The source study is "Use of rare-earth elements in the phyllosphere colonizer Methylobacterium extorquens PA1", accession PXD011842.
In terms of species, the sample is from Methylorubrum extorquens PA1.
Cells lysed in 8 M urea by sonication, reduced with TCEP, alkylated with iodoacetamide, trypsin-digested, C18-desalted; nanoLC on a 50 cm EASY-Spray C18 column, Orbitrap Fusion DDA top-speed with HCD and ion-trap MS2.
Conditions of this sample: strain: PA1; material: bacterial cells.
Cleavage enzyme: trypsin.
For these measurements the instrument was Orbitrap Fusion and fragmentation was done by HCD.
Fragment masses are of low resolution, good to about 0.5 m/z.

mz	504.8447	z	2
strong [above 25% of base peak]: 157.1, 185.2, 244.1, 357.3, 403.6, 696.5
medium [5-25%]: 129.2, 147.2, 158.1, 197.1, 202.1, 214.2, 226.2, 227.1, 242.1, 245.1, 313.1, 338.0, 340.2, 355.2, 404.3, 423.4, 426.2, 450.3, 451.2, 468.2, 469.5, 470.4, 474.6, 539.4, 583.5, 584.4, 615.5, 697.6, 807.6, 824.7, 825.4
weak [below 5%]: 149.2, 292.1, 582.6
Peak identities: 147.2: y1 +K | 244.1: y2 +P | 357.3: y3 +L | 470.4: y4 +L | 583.5: y5 +I | 292.1: y5²⁺ | 696.5: y6 +L | 824.7: y7 +Q | 469.5: y8²⁺ +L | 185.2: b2 +AL | 313.1: b3 +Q | 426.2: b4 +L | 539.4: b5 +I | 226.2: y2-H2O | 227.1: y2-NH3 | 340.2: y3-NH3 | 807.6: y7-NH3 | 157.1: a2 | 584.4: y5+i | 697.6: y6+i
Peptide: ALQLILLPK
Certainty: 0.99
Close rivals: nothing close
Molecular formula: C49H89N11O11; Matched intensity: 68%; Cleavages seen: 8 of 8; Protein match: Peptide chain release factor 1 (prfA, A9W1A4); Residues: 97-105; Taxon: Methylorubrum extorquens; Measured neutral mass: 1007.675 Da; Order not fixed by the main ion series: none